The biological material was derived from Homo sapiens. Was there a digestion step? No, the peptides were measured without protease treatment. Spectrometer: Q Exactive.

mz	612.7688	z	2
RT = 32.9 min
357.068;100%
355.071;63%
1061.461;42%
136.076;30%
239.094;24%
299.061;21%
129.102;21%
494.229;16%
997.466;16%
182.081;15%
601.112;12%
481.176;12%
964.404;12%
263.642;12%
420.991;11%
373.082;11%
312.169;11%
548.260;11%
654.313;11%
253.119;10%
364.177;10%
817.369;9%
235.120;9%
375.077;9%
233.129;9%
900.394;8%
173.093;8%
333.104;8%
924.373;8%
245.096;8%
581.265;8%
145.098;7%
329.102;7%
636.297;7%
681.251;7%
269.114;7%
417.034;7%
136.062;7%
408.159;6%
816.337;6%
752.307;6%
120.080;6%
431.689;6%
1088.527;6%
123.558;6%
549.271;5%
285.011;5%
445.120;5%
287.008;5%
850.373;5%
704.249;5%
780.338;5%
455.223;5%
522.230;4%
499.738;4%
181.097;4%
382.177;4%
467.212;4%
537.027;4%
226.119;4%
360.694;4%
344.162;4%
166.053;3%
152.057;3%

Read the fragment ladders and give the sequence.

Precursor at m/z 612.7688 and 2+, hence neutral mass 1223.523 Da.

The y ions, taken from the C-terminus, build up from water plus a proton (19.018):
y1 182.081: +163.063 = Y
y2 253.119: +71.038 = A
y 654.313: +401.194 = a stretch of undetermined residues
y 817.369: +163.056 = Y
y 964.404: +147.035 = M(+15.99)
y 1061.461: +97.057 = P
Beyond the last y ion, up to the whole peptide (MH+): 163.07 = Y

Together the steps give YPM[Oxidation]Y[401.194]AY, with each open stretch written as its mass.

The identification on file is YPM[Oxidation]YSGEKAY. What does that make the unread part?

The gap of 401.194 is SGEK, calculated 401.191.
Whole peptide: calculated 1223.517 Da, measured 1223.523.

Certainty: 0.99
Matched peaks:
136.076  imm. Y
182.081  y(1)
233.129  a(2)
253.119  y(2)
344.162  b(3)-CH4SO
408.159  b(3)
522.230  b(9) 2+
549.271  y(5)-H2O
636.297  y(6)-H2O
654.313  y(6)
681.251  int(PM[Oxidation]YSGE)
817.369  y(7)
964.404  y(8)
997.466  y(9)-CH4SO
1061.461  y(9)